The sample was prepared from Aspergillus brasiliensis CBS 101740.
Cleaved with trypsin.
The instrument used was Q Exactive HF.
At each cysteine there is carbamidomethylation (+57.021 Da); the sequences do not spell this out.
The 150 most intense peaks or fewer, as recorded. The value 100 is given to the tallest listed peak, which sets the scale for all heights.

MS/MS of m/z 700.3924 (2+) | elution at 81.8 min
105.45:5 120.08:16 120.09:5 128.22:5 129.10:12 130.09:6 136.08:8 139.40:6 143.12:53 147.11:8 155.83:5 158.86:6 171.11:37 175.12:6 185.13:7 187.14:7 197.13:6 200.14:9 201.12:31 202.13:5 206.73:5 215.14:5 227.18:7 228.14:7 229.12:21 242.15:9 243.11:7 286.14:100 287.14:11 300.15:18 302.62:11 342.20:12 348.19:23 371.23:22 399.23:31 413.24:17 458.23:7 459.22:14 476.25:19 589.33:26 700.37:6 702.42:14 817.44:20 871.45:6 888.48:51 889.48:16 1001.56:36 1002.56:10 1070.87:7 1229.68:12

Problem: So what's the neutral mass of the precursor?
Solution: Applying (m/z − 1.00728) × 2 yields 1398.770 Da.

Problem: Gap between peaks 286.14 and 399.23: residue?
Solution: Taking the difference yields 113.09, in agreement with leucine or isoleucine (L/I), residue mass 113.08.

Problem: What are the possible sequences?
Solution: AVDILADILQNSK
Posterior probability: 99%

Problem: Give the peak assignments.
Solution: y1 = 147.11; y3 = 348.19; y4 = 476.25; y5 = 589.33; y6 = 702.42; y7 = 817.44; y8 = 888.48; y9 = 1001.56; y11 = 1229.68; b2 = 171.11; b3 = 286.14; b4 = 399.23; y1-H2O = 129.10; y1-NH3 = 130.09; y4-H2O = 458.23; y4-NH3 = 459.22; y8-NH3 = 871.45; a2 = 143.12; a4 = 371.23; internal-LA = 185.13; internal-DI-CO = 201.12; internal-IL = 227.18; internal-DI = 229.12; internal-LQ = 242.15; internal-QN = 243.11; internal-LAD = 300.15; internal-DIL = 342.20; internal-DILA = 413.24; internal-DI-CO 13C = 202.13; b3 13C = 287.14; y8 13C = 889.48; y9 13C = 1002.56

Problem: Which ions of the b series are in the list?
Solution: b2, b3 and b4.

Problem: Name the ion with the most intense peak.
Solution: The signal at m/z 286.14 corresponds to b3, namely the first 3 residues (AVD), charge 1+.

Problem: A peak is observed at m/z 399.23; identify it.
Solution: The peak at m/z 399.23 belongs to b4, i.e. the first 4 residues (AVDI), charge 1+.

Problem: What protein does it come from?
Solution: mitochondrial processing peptidase (ASPBRDRAFT_52481, A0A1L9URW4), residues 451 to 463.